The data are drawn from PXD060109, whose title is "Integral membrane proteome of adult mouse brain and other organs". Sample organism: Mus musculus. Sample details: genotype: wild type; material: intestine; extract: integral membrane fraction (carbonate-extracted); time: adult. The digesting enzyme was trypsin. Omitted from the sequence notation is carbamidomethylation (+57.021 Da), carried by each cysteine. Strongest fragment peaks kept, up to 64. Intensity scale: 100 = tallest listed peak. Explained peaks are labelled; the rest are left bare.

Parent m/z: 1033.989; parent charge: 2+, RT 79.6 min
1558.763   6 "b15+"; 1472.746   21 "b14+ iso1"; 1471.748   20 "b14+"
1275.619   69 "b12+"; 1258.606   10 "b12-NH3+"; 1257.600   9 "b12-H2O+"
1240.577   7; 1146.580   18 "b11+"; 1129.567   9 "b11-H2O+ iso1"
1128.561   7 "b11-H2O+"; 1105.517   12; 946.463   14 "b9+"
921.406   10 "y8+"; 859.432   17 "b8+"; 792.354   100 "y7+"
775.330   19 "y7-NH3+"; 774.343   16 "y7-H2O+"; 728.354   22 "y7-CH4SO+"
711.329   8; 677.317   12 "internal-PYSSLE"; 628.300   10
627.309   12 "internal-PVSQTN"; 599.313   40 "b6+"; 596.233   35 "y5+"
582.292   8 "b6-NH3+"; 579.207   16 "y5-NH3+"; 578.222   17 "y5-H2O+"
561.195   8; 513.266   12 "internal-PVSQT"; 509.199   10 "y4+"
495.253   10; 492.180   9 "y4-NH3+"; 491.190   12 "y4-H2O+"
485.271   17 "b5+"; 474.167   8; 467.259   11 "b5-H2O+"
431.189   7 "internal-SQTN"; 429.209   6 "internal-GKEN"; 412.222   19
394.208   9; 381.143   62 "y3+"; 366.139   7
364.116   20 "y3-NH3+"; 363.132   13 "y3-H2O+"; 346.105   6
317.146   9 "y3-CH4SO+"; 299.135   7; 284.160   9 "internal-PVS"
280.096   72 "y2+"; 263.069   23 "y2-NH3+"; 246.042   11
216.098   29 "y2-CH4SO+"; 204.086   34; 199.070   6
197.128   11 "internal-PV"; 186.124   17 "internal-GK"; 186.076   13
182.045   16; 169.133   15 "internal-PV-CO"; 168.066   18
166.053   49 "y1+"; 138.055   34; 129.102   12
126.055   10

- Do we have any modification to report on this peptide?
  Yes. The peptide carries the following: oxidation on M19.

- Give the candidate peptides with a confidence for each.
  GIGKENPYSSLEPVSQTNM[Oxidation]
Reliability: near certain, 99%
Other contenders: none

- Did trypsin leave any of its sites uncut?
  The chain stayed uncut after K4, which makes 1.

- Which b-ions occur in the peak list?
  b5, b6, b8, b9, b11, b12, b14 and b15.

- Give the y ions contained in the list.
  y1, y2, y3, y4, y5, y7 and y8.